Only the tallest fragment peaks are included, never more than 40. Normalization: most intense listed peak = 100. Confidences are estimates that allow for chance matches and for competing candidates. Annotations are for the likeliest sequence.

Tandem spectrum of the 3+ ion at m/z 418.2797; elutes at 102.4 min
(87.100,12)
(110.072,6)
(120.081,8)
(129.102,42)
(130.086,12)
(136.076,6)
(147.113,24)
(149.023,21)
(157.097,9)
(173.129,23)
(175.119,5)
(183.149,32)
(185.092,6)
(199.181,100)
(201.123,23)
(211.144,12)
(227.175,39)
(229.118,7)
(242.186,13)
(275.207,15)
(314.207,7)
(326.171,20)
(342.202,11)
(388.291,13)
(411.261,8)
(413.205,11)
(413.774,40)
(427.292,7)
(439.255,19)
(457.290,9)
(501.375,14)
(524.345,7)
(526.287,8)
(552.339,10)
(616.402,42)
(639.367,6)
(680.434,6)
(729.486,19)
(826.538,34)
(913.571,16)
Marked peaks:
  129.102 y1-H2O
  130.086 y1-NH3
  147.113 y1
  157.097 internal SP-CO
  173.129 internal LS-CO
  183.149 internal PI-CO
  185.092 internal SP
  199.181 a2
  201.123 internal LS
  211.144 internal PI
  227.175 b2
  229.118 internal ID
  242.186 internal LK
  275.207 y2
  314.207 internal LLS
  326.171 internal PID
  342.202 internal IDI
  388.291 y3
  411.261 internal LLSP
  413.205 internal SPID
  413.774 y7++
  427.292 b4
  439.255 internal PIDI
  457.290 y8++
  501.375 y4
  524.345 b5
  552.339 internal PIDIL
  616.402 y5
  680.434 internal PIDILK
  729.486 y6
  826.538 y7
  913.571 y8
Best hit: ILLSPIDILKK, 99%
Calculated mass: 1251.8166 Da
Error: +0.5 ppm
Explained intensity: 90%
From protein: NADPH:adrenodoxin oxidoreductase, mitochondrial (fdxr, A0A8C4DV11)
Position in protein: 202-212
Taxon: Dicentrarchus labrax
Observed mass: 1251.817 Da
Residues whose order the peaks leave open: none

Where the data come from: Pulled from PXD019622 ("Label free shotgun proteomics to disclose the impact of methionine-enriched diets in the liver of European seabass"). In terms of species, the sample is from Dicentrarchus labrax. Conditions of this sample: material: liver; time: 85 days of feeding. The peptides result from digestion with trypsin. Instrument used: Q Exactive.